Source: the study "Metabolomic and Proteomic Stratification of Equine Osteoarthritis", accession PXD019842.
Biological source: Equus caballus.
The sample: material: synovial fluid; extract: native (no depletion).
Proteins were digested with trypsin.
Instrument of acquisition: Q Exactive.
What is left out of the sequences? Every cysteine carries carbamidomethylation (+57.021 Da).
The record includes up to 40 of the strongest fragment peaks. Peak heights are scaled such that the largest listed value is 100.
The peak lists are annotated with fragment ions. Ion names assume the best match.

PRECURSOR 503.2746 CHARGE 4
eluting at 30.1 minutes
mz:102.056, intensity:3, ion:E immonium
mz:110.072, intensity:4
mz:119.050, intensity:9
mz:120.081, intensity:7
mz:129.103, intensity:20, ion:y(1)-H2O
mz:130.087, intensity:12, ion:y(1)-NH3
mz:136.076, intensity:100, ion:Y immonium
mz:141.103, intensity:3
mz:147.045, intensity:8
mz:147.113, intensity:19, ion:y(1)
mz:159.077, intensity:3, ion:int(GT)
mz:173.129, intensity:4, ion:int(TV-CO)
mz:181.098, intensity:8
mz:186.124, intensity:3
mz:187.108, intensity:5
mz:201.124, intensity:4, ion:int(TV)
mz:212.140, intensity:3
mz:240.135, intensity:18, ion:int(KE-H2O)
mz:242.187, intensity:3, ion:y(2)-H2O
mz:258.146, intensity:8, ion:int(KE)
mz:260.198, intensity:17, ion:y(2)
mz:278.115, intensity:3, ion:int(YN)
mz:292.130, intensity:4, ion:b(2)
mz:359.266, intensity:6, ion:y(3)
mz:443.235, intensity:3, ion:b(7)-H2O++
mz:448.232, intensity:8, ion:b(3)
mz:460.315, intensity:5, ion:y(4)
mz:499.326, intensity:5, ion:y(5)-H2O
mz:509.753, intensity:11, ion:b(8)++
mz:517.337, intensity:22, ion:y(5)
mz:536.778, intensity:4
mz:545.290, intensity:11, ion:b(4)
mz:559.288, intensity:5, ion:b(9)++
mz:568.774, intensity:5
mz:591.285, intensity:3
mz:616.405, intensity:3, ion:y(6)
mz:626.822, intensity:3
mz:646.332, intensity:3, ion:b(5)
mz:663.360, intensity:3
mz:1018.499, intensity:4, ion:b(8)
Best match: YQRPTKEDVYNVGTVLK [99%]
Mods: none; Elemental formula: C90H144N24O28; Theoretical neutral mass: 2009.0582 Da; Error: +5.5 ppm; Matched intensity: 82%; Backbone bonds with an ion: 12 of 16; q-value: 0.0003; Measured neutral mass: 2009.069 Da